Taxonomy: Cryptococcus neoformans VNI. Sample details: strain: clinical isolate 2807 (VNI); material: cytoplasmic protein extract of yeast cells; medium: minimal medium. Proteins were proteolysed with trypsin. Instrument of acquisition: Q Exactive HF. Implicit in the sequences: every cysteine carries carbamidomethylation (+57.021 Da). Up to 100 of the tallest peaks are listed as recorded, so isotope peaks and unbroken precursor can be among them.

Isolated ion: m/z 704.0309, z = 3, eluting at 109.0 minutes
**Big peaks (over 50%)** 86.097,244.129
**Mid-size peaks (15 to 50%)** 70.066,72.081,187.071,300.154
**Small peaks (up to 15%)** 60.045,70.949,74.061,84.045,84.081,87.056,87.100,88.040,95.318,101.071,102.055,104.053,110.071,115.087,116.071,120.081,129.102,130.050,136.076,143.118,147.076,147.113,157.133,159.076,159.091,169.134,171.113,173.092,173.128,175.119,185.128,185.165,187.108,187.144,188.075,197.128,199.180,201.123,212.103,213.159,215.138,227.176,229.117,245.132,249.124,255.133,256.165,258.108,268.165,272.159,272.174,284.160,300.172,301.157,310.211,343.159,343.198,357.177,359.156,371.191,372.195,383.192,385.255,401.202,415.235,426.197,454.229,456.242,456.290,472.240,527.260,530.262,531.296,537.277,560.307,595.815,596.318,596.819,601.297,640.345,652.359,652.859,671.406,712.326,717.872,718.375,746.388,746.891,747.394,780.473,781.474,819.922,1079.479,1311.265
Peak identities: imm. S = 60.045 | imm. P = 70.066 | imm. T = 74.061 | imm. E-H2O = 84.045 | imm. L/I = 86.097 | imm. N = 87.056 | imm. L/I 13C = 87.100 | a1+ = 88.040 | imm. E = 102.055 | imm. M = 104.053 | imm. H = 110.071 | imm. F = 120.081 | internal AL-CO = 157.133 | a2+ = 159.076 | internal AT = 173.092 | y1+ = 175.119 | internal AL = 185.128 | b2+ = 187.071 | b2+ 13C = 188.075 | internal PN = 212.103 | internal ML = 245.132 | internal TF = 249.124 | internal ALA = 256.165 | a3+ = 272.159 | b3+ = 300.154 | b3+ 13C = 301.157 | a4+ = 343.198 | b4+ = 371.191 | b4+ 13C = 372.195 | y3+ = 385.255 | b5-H2O+ = 454.229 | y4+ = 456.290 | b5+ = 472.240 | y10++ = 531.296 | y11++ = 595.815 | y11++ 13C = 596.318 | y11++ 13C2 = 596.819 | b6-H2O+ = 601.297 | y12++ = 652.359 | y12++ 13C = 652.859 | y13++ = 717.872 | y13++ 13C = 718.375 | y14++ = 746.388 | y14++ 13C = 746.891 | y14++ 13C2 = 747.394 | y7+ = 780.473 | y15++ = 819.922
Sequence: DALATFGMLEGSHPNIAPLR (99%)
Elemental formula: C93H148N26O28S
Matched intensity: 55%
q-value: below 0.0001
Protein: Fatty acid synthase subunit alpha, fungi type (CNAG_02100, J9VSX5)
Neutral mass: 2109.071 Da
Order not fixed by the main ion series: D1-A2, G11-H13, P14-I16, P18-L19